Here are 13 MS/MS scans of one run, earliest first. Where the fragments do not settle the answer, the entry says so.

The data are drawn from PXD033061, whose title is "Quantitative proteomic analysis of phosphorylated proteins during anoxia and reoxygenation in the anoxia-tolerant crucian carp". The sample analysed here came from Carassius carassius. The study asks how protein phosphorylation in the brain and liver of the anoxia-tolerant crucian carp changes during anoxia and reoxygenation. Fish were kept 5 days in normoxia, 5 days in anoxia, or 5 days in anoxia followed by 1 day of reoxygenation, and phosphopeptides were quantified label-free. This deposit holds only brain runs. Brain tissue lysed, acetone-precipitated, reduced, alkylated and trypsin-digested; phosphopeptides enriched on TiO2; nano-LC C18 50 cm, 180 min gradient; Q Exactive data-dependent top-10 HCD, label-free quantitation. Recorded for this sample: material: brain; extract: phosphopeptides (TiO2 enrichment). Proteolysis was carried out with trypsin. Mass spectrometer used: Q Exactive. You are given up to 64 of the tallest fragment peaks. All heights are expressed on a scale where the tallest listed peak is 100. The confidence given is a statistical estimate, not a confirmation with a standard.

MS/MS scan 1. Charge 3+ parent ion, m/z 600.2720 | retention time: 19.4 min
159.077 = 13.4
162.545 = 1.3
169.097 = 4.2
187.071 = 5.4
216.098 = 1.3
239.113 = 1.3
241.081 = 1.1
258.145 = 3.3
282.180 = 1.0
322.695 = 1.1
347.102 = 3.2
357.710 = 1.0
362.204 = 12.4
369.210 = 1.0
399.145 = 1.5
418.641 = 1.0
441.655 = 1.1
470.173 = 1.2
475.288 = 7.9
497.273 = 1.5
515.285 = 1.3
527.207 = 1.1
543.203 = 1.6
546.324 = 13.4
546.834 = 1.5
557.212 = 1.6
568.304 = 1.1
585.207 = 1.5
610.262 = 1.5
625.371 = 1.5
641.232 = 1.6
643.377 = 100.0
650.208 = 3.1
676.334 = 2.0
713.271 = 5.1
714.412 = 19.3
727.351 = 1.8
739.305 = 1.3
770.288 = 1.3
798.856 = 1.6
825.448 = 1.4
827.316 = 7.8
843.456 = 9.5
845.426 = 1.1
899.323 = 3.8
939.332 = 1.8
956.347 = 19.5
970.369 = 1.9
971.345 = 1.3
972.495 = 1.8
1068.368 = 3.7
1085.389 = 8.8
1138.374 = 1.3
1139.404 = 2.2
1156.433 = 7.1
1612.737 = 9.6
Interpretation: DAC(cam)THQNEEAPALSQK
Match probability: 0.99
Other possibilities: none in contention
Mods: carbamidomethylation on C3 | Formula: C72H115N23O29S | Calculated monoisotopic mass: 1797.7952 Da | Cleavages seen: 12 of 15 | Protein: Uncharacterized protein LOC113116427 (LOC113116427, A0A6P6R3P4) | Measured neutral mass: 1797.794 Da
Marked peaks:
362.204,y(3)+
475.288,y(4)+
546.324,y(5)+
643.377,y(6)+
714.412,y(7)+
357.710,y(7)++
843.456,y(8)+
972.495,y(9)+
676.334,y(12)++
1612.737,y(14)+
187.071,b(2)+
347.102,b(3)+
585.207,b(5)+
713.271,b(6)+
827.316,b(7)+
956.347,b(8)+
1085.389,b(9)+
543.203,b(9)++
1156.433,b(10)+
258.145,y(2)-NH3+
625.371,y(6)-H2O+
825.448,y(8)-H2O+
939.332,b(8)-NH3+
1068.368,b(9)-NH3+
1139.404,b(10)-NH3+
159.077,a(2)+
557.212,a(5)+
169.097,AP internal
216.098,SQ internal
239.113,TH internal
282.180,PAL internal
369.210,PALS internal
399.145,C(cam)TH internal
497.273,PALSQ internal
527.207,C(cam)THQ internal

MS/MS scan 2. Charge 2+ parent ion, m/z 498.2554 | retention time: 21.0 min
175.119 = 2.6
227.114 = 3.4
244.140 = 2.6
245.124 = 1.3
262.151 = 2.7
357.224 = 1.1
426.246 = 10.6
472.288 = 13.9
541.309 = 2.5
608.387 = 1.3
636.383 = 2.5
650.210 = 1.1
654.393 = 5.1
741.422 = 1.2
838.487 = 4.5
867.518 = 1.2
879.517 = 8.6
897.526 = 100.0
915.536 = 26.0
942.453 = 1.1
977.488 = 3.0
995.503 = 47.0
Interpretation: SRLS(ph)PISR
Match probability: 0.99
Other possibilities: none in contention
Mods: phosphorylation on S4 | Formula: C38H71N14O15P | Calculated monoisotopic mass: 994.4961 Da | Cleavages seen: 5 of 7 | Protein: RNA-binding protein 14 (LOC113105742, A0A6P6PMF7) | Measured neutral mass: 994.496 Da
Marked peaks:
175.119,y(1)+
262.151,y(2)+
472.288,y(4)+
244.140,b(2)+
357.224,b(3)+
245.124,y(2)-NH3+
541.309,y(5)-H3PO4+
654.393,y(6)-H3PO4+
227.114,b(2)-NH3+
426.246,b(4)-H3PO4+
636.383,b(6)-H3PO4+
995.503,precursor+

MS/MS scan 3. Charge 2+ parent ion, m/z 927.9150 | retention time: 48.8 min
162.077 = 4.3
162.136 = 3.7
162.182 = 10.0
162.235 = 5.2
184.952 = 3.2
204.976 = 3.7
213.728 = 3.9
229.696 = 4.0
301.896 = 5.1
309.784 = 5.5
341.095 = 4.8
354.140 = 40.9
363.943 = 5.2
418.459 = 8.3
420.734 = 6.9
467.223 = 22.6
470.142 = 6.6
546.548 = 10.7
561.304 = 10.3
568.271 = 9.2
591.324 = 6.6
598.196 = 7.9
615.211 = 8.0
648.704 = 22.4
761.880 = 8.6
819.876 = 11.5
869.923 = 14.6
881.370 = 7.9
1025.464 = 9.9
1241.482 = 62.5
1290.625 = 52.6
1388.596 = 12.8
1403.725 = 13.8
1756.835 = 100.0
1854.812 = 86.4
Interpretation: SEHLTSNSSS(ph)ALGLESR
Match probability: 0.30
Other possibilities: SEHLTSNSS(ph)SALGLESR 0.25; SEHLTSNS(ph)SSALGLESR 0.20; SEHLTS(ph)NSSSALGLESR 0.15
Too few site-determining ions to place the modification firmly.
Protein: Vesicle-associated membrane protein-associated protein A (LOC113045184, A0A6P6JNJ4) | Measured neutral mass: 1853.815 Da
Marked peaks under the best match:
1388.596,y(13)+
819.876,y(15)++
354.140,b(3)+
467.223,b(4)+
568.271,b(5)+
1290.625,y(13)-H3PO4+
1854.812,precursor+

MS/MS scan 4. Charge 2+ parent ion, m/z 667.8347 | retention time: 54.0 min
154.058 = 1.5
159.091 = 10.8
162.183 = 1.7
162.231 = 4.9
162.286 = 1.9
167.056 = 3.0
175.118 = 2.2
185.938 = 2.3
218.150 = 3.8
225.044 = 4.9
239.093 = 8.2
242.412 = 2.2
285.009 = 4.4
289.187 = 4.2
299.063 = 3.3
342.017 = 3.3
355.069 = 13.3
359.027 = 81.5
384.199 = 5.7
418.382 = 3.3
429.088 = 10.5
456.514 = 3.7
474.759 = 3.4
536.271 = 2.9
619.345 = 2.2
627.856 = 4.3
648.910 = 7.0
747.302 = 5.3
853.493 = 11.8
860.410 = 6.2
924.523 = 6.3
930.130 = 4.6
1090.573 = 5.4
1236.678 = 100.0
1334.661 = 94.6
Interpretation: S(ph)RSAPPALWAAK
Match probability: 0.70
Other possibilities: SRS(ph)APPALWAAK 0.15
Too few site-determining ions to place the modification firmly.
Protein: BCL2 associated agonist of cell death b (badb, A0A6P6PRQ3) | Measured neutral mass: 1333.655 Da
Marked peaks under the best match:
218.150,y(2)+
289.187,y(3)+
853.493,y(8)+
924.523,y(9)+
860.410,b(8)+
384.199,b(4)-H3PO4+
474.759,b(9)-H3PO4++
1090.573,b(11)-H3PO4+
1334.661,precursor+
159.091,imm W

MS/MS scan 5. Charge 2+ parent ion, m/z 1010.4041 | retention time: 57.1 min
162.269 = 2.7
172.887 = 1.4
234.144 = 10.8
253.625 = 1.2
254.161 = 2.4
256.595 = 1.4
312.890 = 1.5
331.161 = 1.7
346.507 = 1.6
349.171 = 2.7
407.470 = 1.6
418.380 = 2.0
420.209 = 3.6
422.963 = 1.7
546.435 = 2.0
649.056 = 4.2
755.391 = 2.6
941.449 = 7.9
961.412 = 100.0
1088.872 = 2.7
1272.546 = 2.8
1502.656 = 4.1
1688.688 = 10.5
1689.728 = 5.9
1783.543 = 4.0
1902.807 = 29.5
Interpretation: RPLQMEGEFS(ph)DDDADSK
Match probability: 0.90
Other possibilities: none in contention
Mods: phosphorylation on S10 | Formula: C79H123N22O36PS | Calculated monoisotopic mass: 2018.7929 Da | Cleavages seen: 6 of 16 | Protein: Myosin-10 isoform X1 (myh10, A0A6P6NWN0) | Measured neutral mass: 2018.794 Da
Marked peaks:
234.144,y(2)+
349.171,y(3)+
420.209,y(4)+
254.161,b(2)+
755.391,b(6)+
941.449,b(8)+
331.161,y(3)-H2O+
1688.688,b(15)-H3PO4+
961.412,precursor-H3PO4++

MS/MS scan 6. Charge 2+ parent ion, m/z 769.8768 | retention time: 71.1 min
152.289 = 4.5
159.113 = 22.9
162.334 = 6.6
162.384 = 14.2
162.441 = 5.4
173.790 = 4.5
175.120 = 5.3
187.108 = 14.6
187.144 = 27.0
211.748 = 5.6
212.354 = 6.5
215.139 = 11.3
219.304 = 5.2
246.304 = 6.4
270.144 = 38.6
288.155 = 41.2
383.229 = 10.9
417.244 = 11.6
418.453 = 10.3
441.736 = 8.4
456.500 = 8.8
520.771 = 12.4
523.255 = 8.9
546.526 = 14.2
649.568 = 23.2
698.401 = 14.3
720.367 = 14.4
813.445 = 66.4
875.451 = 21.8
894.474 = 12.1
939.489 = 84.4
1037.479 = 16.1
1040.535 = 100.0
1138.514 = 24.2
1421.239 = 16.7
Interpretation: SVTLTGS(ph)PDAIQAAK
Match probability: 0.99
Other possibilities: none in contention
Mods: phosphorylation on S7 | Formula: C62H108N17O26P | Calculated monoisotopic mass: 1537.7389 Da | Cleavages seen: 5 of 14 | Protein: Far upstream element-binding protein 1-like (LOC113046008, A0A6P6JSE1) | Measured neutral mass: 1537.739 Da
Marked peaks:
417.244,y(4)+
813.445,y(8)+
1138.514,y(11)+
187.108,b(2)+
288.155,b(3)+
441.736,y(9)-H3PO4++
939.489,y(10)-H3PO4+
1040.535,y(11)-H3PO4+
520.771,y(11)-H3PO4++
270.144,b(3)-H2O+
383.229,b(4)-H2O+
159.113,a(2)+
187.144,TL-CO internal
215.139,TL internal

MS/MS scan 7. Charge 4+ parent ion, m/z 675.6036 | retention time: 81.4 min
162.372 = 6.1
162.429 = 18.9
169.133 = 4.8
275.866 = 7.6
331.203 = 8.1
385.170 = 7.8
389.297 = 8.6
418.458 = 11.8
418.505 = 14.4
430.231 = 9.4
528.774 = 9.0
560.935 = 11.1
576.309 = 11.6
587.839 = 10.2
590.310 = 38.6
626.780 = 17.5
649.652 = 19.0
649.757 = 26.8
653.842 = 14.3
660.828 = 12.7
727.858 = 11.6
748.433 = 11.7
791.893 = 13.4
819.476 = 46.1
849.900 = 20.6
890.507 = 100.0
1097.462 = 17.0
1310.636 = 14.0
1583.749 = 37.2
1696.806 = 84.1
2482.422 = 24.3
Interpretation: TKEQASHLGGAVMSGAGNIAAATGLMKK
Match probability: 0.90
Other possibilities: none in contention
Mods: none | Formula: C113H195N35O37S2 | Calculated monoisotopic mass: 2698.3895 Da | Cleavages seen: 9 of 27 | Protein: Beta-synuclein (LOC113057614, A0A6P6L8J5) | Measured neutral mass: 2698.385 Da
Marked peaks:
748.433,y(7)+
819.476,y(8)+
890.507,y(9)+
587.839,y(12)++
590.310,b(12)++
1310.636,b(13)+
727.858,b(15)++
791.893,b(17)++
1696.806,b(18)+
331.203,a(3)+

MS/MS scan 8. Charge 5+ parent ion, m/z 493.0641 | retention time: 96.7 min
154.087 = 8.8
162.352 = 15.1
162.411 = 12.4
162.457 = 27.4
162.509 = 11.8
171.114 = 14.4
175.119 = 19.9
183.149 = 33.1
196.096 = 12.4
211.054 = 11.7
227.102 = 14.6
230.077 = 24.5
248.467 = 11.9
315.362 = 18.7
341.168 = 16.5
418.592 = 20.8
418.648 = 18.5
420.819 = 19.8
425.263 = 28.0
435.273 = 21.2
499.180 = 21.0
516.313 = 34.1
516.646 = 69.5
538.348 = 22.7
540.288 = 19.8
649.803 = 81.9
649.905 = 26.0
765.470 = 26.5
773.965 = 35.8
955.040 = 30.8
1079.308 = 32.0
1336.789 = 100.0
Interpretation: DNASEPEATPIALHIHNLLIHR
Match probability: 0.90
Other possibilities: none in contention
Mods: none | Formula: C108H173N33O33 | Calculated monoisotopic mass: 2460.2874 Da | Cleavages seen: 7 of 21 | Protein: UHRF1-binding protein 1-like isoform X1 (LOC113048149, A0A6P6K2T3) | Measured neutral mass: 2460.284 Da
Marked peaks:
175.119,y(1)+
425.263,y(3)+
538.348,y(4)+
765.470,y(6)+
1336.789,y(11)+
773.965,y(13)++
516.313,y(13)+++
230.077,b(2)+
499.180,b(5)-H2O+
435.273,IALH internal

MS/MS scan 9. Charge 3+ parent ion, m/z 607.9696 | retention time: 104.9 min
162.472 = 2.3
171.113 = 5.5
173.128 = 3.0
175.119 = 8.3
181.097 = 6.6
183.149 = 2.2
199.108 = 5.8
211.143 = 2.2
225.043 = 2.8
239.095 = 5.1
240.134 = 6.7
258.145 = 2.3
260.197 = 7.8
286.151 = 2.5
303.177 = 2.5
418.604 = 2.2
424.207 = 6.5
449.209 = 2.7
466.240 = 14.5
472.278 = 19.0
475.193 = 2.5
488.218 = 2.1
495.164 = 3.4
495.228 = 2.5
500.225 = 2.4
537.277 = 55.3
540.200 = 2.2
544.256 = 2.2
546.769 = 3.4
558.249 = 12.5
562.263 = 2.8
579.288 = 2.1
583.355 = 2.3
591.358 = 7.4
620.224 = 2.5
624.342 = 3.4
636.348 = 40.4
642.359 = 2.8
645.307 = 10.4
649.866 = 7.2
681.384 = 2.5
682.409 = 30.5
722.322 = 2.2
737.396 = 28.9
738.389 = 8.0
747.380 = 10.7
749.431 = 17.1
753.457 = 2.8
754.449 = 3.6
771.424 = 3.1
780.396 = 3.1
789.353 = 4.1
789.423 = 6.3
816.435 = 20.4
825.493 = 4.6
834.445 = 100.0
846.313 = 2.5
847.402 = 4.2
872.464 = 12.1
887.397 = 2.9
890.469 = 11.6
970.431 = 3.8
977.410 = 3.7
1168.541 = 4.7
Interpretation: KVPS(ph)FTFTPTVAYQR
Match probability: 0.70
Other possibilities: KVPSFT(ph)FTPTVAYQR 0.25
Too few site-determining ions to place the modification firmly.
Measured neutral mass: 1820.887 Da
Marked peaks under the best match:
175.119,y(1)+
303.177,y(2)+
466.240,y(3)+
537.277,y(4)+
636.348,y(5)+
737.396,y(6)+
834.445,y(7)+
847.402,y(14)++
887.397,b(7)+
286.151,y(2)-NH3+
816.435,y(7)-H2O+
789.353,y(13)-NH3++
211.143,b(2)-NH3+
475.193,b(4)-NH3+
642.359,b(6)-H3PO4+
722.322,b(6)-H2O+
789.423,b(7)-H3PO4+
890.469,b(8)-H3PO4+
1168.541,b(10)-H2O+
171.113,VA internal
181.097,TP-H2O internal
199.108,TP internal

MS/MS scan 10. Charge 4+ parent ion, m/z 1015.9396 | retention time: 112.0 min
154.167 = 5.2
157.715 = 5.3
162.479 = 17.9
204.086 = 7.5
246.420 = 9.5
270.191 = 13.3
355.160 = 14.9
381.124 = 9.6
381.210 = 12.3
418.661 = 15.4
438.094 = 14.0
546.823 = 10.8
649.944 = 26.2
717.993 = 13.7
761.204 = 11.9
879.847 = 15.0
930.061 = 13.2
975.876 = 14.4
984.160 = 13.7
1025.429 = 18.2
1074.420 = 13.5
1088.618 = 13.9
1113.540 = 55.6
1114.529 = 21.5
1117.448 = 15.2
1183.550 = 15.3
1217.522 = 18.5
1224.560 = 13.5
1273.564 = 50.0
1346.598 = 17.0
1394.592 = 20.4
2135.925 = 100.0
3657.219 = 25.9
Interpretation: LRMPQQETEC(cam)PEQSLSVEC(cam)GQES(ph)PEHSFALDFSK
Match probability: 0.35
Other possibilities: LRMPQQETEC(cam)PEQSLSVEC(cam)GQESPEHS(ph)FALDFSK 0.15
Too few site-determining ions to place the modification firmly.
Measured neutral mass: 4059.729 Da
Marked peaks under the best match:
381.210,y(3)+
1117.448,y(19)++
1217.522,y(21)++
1394.592,y(24)++
930.061,y(24)+++
270.191,b(2)+
1113.540,b(9)+
1273.564,b(10)+
2135.925,y(19)-H3PO4+
355.160,PEQ internal

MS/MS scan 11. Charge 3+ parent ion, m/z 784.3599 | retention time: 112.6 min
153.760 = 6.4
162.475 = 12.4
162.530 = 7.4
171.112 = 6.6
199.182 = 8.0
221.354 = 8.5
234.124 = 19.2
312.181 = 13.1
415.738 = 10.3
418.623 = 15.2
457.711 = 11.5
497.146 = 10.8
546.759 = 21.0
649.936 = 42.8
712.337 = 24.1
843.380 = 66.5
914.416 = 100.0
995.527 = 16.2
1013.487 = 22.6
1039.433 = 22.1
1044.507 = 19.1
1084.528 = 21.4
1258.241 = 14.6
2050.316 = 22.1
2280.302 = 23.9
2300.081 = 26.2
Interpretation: KTS(ph)GIIEDDVEAVAMAEEAHR
Match probability: 0.45
Other possibilities: KT(ph)SGIIEDDVEAVAMAEEAHR 0.40
Too few site-determining ions to place the modification firmly.
Measured neutral mass: 2350.058 Da
Marked peaks under the best match:
312.181,y(2)+
712.337,y(6)+
843.380,y(7)+
914.416,y(8)+
457.711,y(8)++
1013.487,y(9)+
1084.528,y(10)+
1039.433,b(9)+
171.112,GI internal

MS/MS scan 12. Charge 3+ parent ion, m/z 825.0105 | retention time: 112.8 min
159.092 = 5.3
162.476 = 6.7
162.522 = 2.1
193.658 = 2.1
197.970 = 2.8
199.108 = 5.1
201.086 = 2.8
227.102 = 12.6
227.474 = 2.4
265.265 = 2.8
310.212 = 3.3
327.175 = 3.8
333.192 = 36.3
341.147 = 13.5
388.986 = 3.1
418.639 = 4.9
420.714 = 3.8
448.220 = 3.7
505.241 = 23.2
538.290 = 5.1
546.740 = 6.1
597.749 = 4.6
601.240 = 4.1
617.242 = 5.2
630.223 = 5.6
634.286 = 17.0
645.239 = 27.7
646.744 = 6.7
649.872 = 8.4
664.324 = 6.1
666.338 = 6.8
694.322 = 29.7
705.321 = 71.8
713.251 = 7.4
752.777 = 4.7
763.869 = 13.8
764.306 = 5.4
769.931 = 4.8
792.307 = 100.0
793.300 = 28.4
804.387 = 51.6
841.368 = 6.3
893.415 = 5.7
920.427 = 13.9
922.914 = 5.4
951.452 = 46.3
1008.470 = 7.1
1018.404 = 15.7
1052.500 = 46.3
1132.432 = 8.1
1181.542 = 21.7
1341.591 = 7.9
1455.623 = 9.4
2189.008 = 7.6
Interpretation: RTS(ph)GYFPENC(cam)ETFVAEGDWK
Match probability: 0.65
Other possibilities: RT(ph)SGYFPENC(cam)ETFVAEGDWK 0.35
Too few site-determining ions to place the modification firmly.
Measured neutral mass: 2472.010 Da
Marked peaks under the best match:
333.192,y(2)+
448.220,y(3)+
505.241,y(4)+
634.286,y(5)+
705.321,y(6)+
804.387,y(7)+
951.452,y(8)+
1052.500,y(9)+
1181.542,y(10)+
1341.591,y(11)+
1455.623,y(12)+
841.368,y(14)++
645.239,b(5)+
792.307,b(6)+
1018.404,b(8)+
1132.432,b(9)+
646.744,b(10)++
327.175,b(3)-H3PO4+
694.322,b(6)-H3PO4+
920.427,b(8)-H3PO4+
597.749,b(10)-H3PO4++
752.777,b(12)-H2O++
617.242,a(5)+
199.108,PE-CO internal
201.086,AE internal
227.102,PE internal
341.147,PEN internal
630.223,PENC(cam)E internal
159.092,imm W

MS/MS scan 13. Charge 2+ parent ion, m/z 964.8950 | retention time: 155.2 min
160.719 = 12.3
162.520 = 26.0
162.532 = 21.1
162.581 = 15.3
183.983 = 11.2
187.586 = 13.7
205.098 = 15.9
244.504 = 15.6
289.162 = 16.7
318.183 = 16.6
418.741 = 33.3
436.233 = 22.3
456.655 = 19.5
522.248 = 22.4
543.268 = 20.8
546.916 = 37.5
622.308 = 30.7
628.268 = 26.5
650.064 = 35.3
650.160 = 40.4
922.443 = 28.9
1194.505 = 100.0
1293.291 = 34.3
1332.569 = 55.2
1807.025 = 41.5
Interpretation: GFLYSS(ph)PDSSADWFGGR
Match probability: 0.65
Other possibilities: GFLYS(ph)SPDSSADWFGGR 0.20; GFLY(ph)SSPDSSADWFGGR 0.05
Too few site-determining ions to place the modification firmly.
Measured neutral mass: 1927.775 Da
Marked peaks under the best match:
289.162,y(3)+
436.233,y(4)+
622.308,y(5)+
1194.505,y(11)+
205.098,b(2)+
318.183,b(3)+